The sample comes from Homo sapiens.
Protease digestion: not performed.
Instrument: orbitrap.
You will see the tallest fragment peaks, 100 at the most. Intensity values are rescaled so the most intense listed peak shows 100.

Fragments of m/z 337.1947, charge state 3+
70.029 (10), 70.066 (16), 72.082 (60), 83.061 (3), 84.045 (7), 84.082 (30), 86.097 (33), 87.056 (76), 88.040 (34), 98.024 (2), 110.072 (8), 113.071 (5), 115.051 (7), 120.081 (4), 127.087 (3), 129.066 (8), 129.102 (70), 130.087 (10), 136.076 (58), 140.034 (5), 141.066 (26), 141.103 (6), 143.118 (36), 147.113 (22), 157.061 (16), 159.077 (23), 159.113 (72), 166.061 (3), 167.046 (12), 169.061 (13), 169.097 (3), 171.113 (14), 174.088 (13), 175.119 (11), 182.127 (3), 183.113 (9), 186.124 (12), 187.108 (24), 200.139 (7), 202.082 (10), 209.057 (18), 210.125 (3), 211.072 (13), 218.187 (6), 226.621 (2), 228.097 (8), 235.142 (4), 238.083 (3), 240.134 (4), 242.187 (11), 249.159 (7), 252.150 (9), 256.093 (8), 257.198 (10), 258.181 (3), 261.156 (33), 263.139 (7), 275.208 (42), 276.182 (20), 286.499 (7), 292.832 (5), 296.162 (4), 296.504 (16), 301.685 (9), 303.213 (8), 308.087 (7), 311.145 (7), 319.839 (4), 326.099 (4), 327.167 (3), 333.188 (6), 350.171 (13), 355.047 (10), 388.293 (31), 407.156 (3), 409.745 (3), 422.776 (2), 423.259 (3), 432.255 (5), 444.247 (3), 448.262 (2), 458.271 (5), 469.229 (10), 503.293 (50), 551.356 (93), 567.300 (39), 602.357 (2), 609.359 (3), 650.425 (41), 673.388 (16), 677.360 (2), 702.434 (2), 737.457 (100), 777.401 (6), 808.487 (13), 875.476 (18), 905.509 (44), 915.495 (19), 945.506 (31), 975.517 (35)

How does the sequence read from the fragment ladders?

From precursor m/z 337.1947 and charge 3+, the neutral mass comes to 1008.562 Da.

From a start of water plus a proton (19.018), the y ions read from the C-terminal end:
y1 147.113: +128.095 = K
y2 275.208: +128.095 = K
y3 388.293: +113.085 = L/I
y4 551.356: +163.063 = Y
y5 650.425: +99.069 = V
y6 737.457: +87.032 = S
y7 808.487: +71.030 = A
Final y -> MH+: 201.08 = a gap consistent with N + S

Sequence with mass gaps: [201.08]ASVYLKK. L = Leu or Ile.

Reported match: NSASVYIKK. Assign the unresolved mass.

201.08: NS, 201.075 by calculation
Calculated mass 1008.560 Da; observed 1008.562 Da.

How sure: 0.99
Identified fragments: 737.457 y6; 551.356 y4; 87.056 a1; 129.102 y1-H2O; 72.082 immonium V; 136.076 immonium Y; 275.208 y2; 650.425 y5; 86.097 immonium L/I; 388.293 y3; 84.082 immonium K-NH3; 147.113 y1; 276.182 y4²⁺; 808.487 y7; 174.088 a2; 350.171 int(SVY); 202.082 b2; 130.087 y1-NH3; 257.198 y2-H2O; 256.093 b3-NH3; 258.181 y2-NH3; 448.262 y8²⁺